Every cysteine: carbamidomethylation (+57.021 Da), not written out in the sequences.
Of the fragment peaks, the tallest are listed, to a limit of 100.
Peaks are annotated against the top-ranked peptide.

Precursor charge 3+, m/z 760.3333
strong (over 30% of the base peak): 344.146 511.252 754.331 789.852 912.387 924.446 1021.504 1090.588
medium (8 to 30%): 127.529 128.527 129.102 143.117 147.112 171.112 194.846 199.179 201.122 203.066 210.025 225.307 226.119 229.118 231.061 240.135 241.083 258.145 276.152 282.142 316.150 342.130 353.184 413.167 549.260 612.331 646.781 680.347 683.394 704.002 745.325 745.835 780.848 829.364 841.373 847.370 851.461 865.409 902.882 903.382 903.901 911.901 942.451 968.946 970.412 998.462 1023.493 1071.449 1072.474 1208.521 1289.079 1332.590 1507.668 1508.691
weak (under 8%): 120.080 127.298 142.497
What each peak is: 129.102: y1-H2O | 147.112: y1 | 201.122: int. DI-CO | 203.066: a2 | 229.118: int. DI | 231.061: b2 | 258.145: y2-H2O | 276.152: y2 | 316.150: a3 | 344.146: b3 | 413.167: int. EN(deam)AP | 549.260: y5 | 646.781: b12-NH3++ | 745.325: y13-H2O++ | 754.331: y13++ | 780.848: y14-H2O++ | 789.852: y14++ | 841.373: y7 | 847.370: y15++ | 902.882: y16-H2O++ | 903.382: y16-NH3++ | 911.901: y16++ | 970.412: y8 | 1071.449: y9 | 1208.521: b11 | 1507.668: y13
Proposed peptide: DDIIEN(deam)APTTHTEEYSGEEK (prob. 0.99)
Mass error: +0.9 ppm
Intensity explained: 46%
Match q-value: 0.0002
Protein match: Protein arginine N-methyltransferase 5 (PRMT5, O14744)
Protein positions: 165-184

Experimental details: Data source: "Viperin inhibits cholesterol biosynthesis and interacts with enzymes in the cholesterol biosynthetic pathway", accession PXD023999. The sample comes from Homo sapiens. Recorded for this sample: strain: HEK293T; material: cells; genotype: 3x-FLAG empty vector; treatment: anti-FLAG pull-down; extract: anti-FLAG immunoprecipitation. Proteolytic enzyme: trypsin. Peptides were fragmented with HCD and the spectra were recorded on Orbitrap Fusion.